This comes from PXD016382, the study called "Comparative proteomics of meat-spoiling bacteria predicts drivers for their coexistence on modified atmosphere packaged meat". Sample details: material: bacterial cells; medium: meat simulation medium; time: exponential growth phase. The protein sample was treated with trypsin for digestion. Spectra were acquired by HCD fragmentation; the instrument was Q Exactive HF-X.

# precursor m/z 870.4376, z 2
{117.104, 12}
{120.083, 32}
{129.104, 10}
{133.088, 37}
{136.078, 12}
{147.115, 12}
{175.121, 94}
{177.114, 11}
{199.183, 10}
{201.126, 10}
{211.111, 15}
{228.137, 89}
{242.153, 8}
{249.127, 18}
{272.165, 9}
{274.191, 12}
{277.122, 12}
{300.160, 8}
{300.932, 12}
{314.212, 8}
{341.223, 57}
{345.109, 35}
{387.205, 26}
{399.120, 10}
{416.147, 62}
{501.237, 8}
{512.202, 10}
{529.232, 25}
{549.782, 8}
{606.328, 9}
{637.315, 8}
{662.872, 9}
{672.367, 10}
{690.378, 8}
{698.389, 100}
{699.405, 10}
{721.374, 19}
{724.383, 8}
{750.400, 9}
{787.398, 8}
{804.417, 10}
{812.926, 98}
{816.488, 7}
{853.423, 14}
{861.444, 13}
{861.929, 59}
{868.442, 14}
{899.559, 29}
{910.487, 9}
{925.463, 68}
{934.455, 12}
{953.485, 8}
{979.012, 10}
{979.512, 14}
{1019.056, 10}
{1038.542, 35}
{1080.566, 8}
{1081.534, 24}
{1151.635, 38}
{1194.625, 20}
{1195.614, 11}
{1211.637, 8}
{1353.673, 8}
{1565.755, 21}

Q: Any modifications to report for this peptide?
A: No, none to report.

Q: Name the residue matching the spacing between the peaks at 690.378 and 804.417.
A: Gap: 114.039 | Match: asparagine (N) | Residue mass: 114.043

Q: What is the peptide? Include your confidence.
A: DNDAIIFFNFRPDR (prob. 99%)

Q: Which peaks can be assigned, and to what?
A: 120.083 is immonium F; 175.121 is y1; 300.160 is int(DAI); 345.109 is b3; 387.205 is y3; 399.120 is b4-17; 416.147 is b4; 501.237 is a5; 512.202 is b5-17; 529.232 is b5; 549.782 is y8(2+); 606.328 is y9(2+); 662.872 is y10(2+); 672.367 is y5-18; 690.378 is y5; 698.389 is y11(2+); 787.398 is y6-17; 804.417 is y6; 812.926 is y13(2+); 861.929 is parent-17(2+); 1081.534 is y8-17; 1194.625 is y9-17; 1353.673 is b11; 1565.755 is b13